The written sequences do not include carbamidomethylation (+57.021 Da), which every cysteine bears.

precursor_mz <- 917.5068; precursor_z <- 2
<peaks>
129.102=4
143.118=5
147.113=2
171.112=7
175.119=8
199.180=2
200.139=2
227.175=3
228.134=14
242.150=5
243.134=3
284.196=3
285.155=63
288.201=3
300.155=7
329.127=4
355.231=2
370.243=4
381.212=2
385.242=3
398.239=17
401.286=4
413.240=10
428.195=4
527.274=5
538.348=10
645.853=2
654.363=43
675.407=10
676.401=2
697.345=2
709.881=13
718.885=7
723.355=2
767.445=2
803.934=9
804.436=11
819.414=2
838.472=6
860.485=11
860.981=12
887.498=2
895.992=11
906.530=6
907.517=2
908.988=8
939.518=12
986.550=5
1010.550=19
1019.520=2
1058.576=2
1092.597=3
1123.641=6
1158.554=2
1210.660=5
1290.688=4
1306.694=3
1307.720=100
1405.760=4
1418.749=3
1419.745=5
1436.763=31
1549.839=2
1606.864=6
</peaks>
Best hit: (+43.01)-AIGIEPSLATYHHIIR
Est. probability: 99%
Other possibilities: nothing close
Elemental formula: C83H132N24O23
Precursor mass error: +5.1 ppm
Protein: Small ribosomal subunit protein mS39 (PTCD3, Q96EY7)
Residues: 362-377
Protein's organism: Homo sapiens
Neutral mass: 1832.999 Da
Residues whose order the peaks leave open: none
Assigned peaks:
175.12 y1
288.20 y2
401.29 y3
538.35 y4
675.41 y5
838.47 y6
939.52 y7
1010.55 y8
1123.64 y9
1210.66 y10
1307.72 y11
654.36 y11²⁺
1436.76 y12
718.89 y12²⁺
1549.84 y13
1606.86 y14
803.93 y14²⁺
860.49 y15²⁺
228.13 b2
285.16 b3
398.24 b4
527.27 b5
1290.69 y11-NH3
645.85 y11-NH3²⁺
1418.75 y12-H2O
1419.75 y12-NH3
709.88 y12-H2O²⁺
200.14 a2
370.24 a4
908.99 p-NH3²⁺
143.12 int IG-CO
171.11 int IG
199.18 int II-CO
227.18 int II
243.13 int IE
284.20 int IGI
300.16 int GIE
413.24 int IGIE
804.44 y14²⁺ iso1
860.98 y15²⁺ iso1

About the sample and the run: Origin (species): Homo sapiens. Sample conditions: run type: fraction series; strain: HEK293; material: cells; fraction: 11. Cleaved with trypsin. The data were collected using HCD fragmentation.